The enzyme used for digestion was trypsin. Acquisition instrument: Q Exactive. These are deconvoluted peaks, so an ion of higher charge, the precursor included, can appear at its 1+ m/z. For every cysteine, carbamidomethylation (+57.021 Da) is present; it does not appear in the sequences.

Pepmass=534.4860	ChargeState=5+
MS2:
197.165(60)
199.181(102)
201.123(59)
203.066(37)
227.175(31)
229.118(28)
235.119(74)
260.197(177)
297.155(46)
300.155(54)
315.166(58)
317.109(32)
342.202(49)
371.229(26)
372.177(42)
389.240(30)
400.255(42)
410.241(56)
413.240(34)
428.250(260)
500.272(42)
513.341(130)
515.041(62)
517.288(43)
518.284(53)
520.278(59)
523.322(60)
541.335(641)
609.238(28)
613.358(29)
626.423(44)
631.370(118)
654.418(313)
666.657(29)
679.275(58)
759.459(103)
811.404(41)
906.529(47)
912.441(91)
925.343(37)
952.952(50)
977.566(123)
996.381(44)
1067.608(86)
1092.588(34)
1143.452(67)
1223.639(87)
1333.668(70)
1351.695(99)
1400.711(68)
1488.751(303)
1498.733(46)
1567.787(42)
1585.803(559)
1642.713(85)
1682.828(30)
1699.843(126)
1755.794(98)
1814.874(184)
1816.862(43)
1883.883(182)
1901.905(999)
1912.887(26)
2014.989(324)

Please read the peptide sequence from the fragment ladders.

Converting the precursor at m/z 534.4860 (5+) to neutral mass gives 2667.394 Da.

y ions read from the C-terminal end; the starting point is water plus a proton (19.018):
y2 260.197: +241.179 = possibly K + L/I
y3 389.240: +129.043 = E
y4 518.284: +129.044 = E
y5 631.370: +113.086 = L/I
y6 759.459: +128.089 = K
y7 906.529: +147.070 = F
y8 977.566: +71.037 = A
y9 1092.588: +115.022 = D
y10 1223.639: +131.051 = M
y11 1351.695: +128.056 = Q
y12 1488.751: +137.056 = H
y13 1585.803: +97.052 = P
y14 1699.843: +114.040 = N
y15 1814.874: +115.031 = D
y16 1901.905: +87.031 = S
y17 2014.989: +113.084 = L/I
Delta (MH+ - last y): 653.41 = a gap that this step does not resolve

Reading the b ions from the N-terminus, with a proton (1.007) as the start:
b 315.166: +314.159 = possibly K + W
b 428.250: +113.084 = L/I
b 541.335: +113.085 = L/I
b 654.418: +113.083 = L/I

Together the steps give {314.159}LLLLSDNPHQMDAFKLEE{241.179}, with each open stretch written as its mass. L is written for L/I.

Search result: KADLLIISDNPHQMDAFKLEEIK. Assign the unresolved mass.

314.159 = KAD (calculated 314.159)
241.179 = IK (calculated 241.179)
Calculated mass 2667.394 Da; observed 2667.394 Da.

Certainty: 99%
Explained peaks:
  260.197 y2+
  389.240 y3+
  518.284 y4+
  631.370 y5+
  759.459 y6+
  906.529 y7+
  977.566 y8+
  1092.588 y9+
  1223.639 y10+
  1351.695 y11+
  1488.751 y12+
  1585.803 y13+
  1699.843 y14+
  1814.874 y15+
  1901.905 y16+
  2014.989 y17+
  315.166 b3+
  428.250 b4+
  541.335 b5+
  654.418 b6+
  371.229 y3-H2O+
  500.272 y4-H2O+
  613.358 y5-H2O+
  1567.787 y13-H2O+
  1682.828 y14-NH3+
  1883.883 y16-H2O+
  297.155 b3-H2O+
  410.241 b4-H2O+
  523.322 b5-H2O+
  400.255 a4+
  513.341 a5+
  626.423 a6+
  199.181 internal LL-CO
  201.123 internal IS
  203.066 internal SD
  227.175 internal LL
  229.118 internal DL
  235.119 internal PH
  300.155 internal ADL
  317.109 internal SDN
  342.202 internal DLL
  372.177 internal LEE
  413.240 internal ADLL